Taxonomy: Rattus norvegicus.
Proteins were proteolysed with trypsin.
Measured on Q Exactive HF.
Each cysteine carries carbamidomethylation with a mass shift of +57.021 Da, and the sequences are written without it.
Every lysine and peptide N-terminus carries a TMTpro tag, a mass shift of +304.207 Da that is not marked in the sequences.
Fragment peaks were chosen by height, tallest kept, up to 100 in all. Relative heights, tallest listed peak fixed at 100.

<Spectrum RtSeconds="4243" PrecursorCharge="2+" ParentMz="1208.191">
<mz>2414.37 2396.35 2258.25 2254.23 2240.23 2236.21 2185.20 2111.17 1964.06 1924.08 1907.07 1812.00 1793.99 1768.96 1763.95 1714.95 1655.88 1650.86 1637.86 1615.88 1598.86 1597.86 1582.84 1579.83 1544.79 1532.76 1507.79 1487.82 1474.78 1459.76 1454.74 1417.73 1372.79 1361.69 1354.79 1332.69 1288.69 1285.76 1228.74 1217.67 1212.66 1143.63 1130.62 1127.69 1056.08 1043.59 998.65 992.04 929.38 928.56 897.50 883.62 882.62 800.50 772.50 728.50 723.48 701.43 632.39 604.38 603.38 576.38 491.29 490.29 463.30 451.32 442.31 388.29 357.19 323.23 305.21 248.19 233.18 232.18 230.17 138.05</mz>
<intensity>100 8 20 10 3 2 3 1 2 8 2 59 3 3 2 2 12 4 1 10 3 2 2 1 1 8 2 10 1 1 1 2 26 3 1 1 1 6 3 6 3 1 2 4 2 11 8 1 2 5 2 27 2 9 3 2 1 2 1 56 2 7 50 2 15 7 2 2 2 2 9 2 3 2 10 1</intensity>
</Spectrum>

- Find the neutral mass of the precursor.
  2414.367 Da = 2 × (m/z − 1.00728).

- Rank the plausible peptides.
  WLPVQDSGTEDKK (confidence 0.99)

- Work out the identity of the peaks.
  y(11): 1812.00
b(2): 604.38
b(1): 491.29
y(2): 883.62
y(7): 1372.79
a(1): 463.30
b(6): 1043.59
y(8): 1487.82
y(9): 1615.88
whole tag: 305.21
b(4): 800.50
b(11): 1532.76
y(3): 998.65
a(2): 576.38
y(1): 451.32
y(6): 1285.76
b(5): 928.56
y(4): 1127.69
a(4): 772.50
y(5): 1228.74
y(9)-NH3: 1598.86
y(11)-H2O: 1793.99
y(12)-H2O: 1907.07
b(3): 701.43
b(7): 1130.62
y(9)-H2O: 1597.86
b(10): 1417.73
y(10): 1714.95
y(11)-H2O(2+): 897.50
y(7)-H2O: 1354.79
b(9): 1288.69

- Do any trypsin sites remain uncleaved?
  Count: 1. Location: after K12.